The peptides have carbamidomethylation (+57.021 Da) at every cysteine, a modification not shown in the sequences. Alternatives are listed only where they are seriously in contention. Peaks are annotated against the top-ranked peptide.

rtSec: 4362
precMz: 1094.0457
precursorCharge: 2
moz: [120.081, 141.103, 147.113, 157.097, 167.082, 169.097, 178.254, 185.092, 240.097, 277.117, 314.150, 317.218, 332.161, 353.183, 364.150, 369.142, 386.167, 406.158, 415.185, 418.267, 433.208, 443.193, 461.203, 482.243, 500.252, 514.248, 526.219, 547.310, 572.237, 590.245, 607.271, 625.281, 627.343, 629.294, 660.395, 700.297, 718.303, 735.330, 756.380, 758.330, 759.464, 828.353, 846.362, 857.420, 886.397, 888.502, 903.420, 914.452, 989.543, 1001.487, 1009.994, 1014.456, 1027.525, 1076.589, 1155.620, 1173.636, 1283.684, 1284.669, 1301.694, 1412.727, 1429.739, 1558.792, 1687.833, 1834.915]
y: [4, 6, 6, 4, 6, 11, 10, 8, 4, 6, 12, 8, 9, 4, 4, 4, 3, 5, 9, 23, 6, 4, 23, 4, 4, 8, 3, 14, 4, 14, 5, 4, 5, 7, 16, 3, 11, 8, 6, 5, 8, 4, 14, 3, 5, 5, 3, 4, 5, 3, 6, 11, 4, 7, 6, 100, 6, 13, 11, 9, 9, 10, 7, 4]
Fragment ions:
147.11	y1
317.22	y3
418.27	y4
547.31	y5
660.40	y6
759.46	y7
888.50	y8
989.54	y9
1076.59	y10
1173.64	y11
1301.69	y12
1429.74	y13
1558.79	y14
1687.83	y15
1834.92	y16
1009.99	y18++
169.10	b2
353.18	b4
500.25	b5
629.29	b6
758.33	b7
886.40	b8
1014.46	b9
1155.62	y11-H2O
1283.68	y12-H2O
1284.67	y12-NH3
1412.73	y13-NH3
1001.49	y18-NH3++
482.24	b5-H2O
141.10	a2
157.10	PS-CO internal
167.08	PS-H2O internal
185.09	PS internal
277.12	FE internal
314.15	PSF-H2O internal
332.16	PSF internal
364.15	SFE internal
386.17	EQQ internal
415.19	PSTE internal
461.20	PSFE internal
514.25	PSTEV internal
590.25	PSFEE internal
718.30	PSFEEQ internal
120.08	imm. F
Match: PAPSFEEQQPSTEVLETGIK
Assignment confidence: 99%
Other contenders: none found
Chemical formula: C96H151N23O35
Calculated monoisotopic mass: 2186.0743 Da
Bond coverage: 16 of 19
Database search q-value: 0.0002
Protein: ATP synthase subunit beta (atpD, Q2RFX9)
Position in protein: 113-132
Species: Moorella thermoacetica

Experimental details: The specimen is from Moorella thermoacetica ATCC 39073. Experimental condition: strain: ATCC 39073. Digestion was done with trypsin. The peptide ions were fragmented by HCD; the mass spectrometer was Orbitrap Fusion Lumos.